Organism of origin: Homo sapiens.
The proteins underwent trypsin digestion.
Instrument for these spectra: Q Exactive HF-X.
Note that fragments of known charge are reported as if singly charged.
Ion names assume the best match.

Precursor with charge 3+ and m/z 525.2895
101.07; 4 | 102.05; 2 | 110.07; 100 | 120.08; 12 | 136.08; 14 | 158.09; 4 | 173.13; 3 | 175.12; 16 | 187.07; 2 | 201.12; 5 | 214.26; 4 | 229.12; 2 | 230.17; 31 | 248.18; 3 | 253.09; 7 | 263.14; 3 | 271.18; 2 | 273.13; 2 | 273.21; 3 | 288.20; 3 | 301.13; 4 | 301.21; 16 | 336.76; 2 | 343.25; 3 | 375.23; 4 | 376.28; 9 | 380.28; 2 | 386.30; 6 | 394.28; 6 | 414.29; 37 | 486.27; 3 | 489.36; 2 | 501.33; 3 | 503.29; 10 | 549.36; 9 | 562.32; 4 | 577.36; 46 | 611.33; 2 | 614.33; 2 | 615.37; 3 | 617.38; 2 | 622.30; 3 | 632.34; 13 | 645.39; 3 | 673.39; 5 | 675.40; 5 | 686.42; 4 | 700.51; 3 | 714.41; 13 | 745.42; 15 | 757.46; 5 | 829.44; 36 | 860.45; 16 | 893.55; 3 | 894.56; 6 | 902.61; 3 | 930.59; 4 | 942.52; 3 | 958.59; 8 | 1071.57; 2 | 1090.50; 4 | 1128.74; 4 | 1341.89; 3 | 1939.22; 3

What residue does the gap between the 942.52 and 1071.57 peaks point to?
Delta = 129.05; match: glutamate (E) (residue mass 129.04).

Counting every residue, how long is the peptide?
Residues: 11.

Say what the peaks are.
imm. Q 101.07, imm. E 102.05, imm. H 110.07, imm. Y 136.08, y1-NH3 158.09, SI-CO internal 173.13, y1 175.12, SI internal 201.12, DL internal 229.12, tag ion 230.17, HD internal 253.09, y2-NH3 271.18, YH-CO internal 273.13, a1 273.21, y2 288.20, YH internal 301.13, b1 301.21, y3 375.23, a2 386.30, b2 414.29, y4-NH3 486.27, y4 503.29, a3 549.36, b3 577.36, y5-H2O 614.33, y5 632.34, a4 686.42, b4 714.41, y6 745.42, b5 829.44, y7 860.45, b6 942.52, b7 1071.57

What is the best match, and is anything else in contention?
{"(+229.16)-AIYHDLEQSIR": 0.99}

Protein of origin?
Protein kinase C and casein kinase substrate in neurons protein 2 (PACSIN2, Q9UNF0), residues 265 to 275.

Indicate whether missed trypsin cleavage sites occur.
None.

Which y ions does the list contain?
y1, y2, y3, y4, y5, y6 and y7.